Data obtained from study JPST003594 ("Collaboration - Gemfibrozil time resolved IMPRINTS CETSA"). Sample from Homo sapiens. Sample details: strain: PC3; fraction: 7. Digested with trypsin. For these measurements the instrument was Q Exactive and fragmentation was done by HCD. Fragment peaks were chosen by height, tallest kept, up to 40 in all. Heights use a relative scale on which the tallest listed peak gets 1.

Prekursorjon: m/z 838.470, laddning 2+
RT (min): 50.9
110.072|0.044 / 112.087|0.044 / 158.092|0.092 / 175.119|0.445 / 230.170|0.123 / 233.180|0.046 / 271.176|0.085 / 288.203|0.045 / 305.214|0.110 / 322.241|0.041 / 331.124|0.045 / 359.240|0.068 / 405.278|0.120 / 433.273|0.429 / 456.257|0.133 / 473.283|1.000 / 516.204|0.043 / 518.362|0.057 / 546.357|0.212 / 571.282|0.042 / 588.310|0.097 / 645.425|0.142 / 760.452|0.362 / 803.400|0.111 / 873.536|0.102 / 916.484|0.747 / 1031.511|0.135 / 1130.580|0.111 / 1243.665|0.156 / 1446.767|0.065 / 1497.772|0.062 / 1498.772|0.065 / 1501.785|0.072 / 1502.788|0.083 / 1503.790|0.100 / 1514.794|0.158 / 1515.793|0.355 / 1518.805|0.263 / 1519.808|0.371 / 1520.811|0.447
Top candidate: [+304.2071]-QLVDISQDNALR
Confidence: almost certain
Modified residues: a TMTpro tag on the N-terminus
Formula: C65[13C]7H123N19[15N]2O24
Calculated mass: 1674.9225 Da
Share of listed intensity explained: 68%
Bonds covered: 10 of 11
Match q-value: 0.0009
Protein: SH3 domain-binding glutamic acid-rich-like protein 3 (SH3BGRL3, Q9H299)
Location: 36-47
Organism: Homo sapiens
Measured neutral mass: 1674.925 Da
Specificity: one end was not made by the enzyme
Order taken from the database: S6-Q7
What each peak is: 175.12 y1, 288.20 y2, 359.24 y3, 473.28 y4, 588.31 y5, 803.40 y7, 916.48 y8, 1031.51 y9, 1130.58 y10, 1243.67 y11, 433.27 b1, 546.36 b2, 645.43 b3, 760.45 b4, 873.54 b5, 158.09 y1-NH3, 271.18 y2-NH3, 456.26 y4-NH3, 571.28 y5-NH3, 405.28 a1, 518.36 a2, 331.12 int. SQD, 112.09 imm. R-NH3, 305.21 whole tag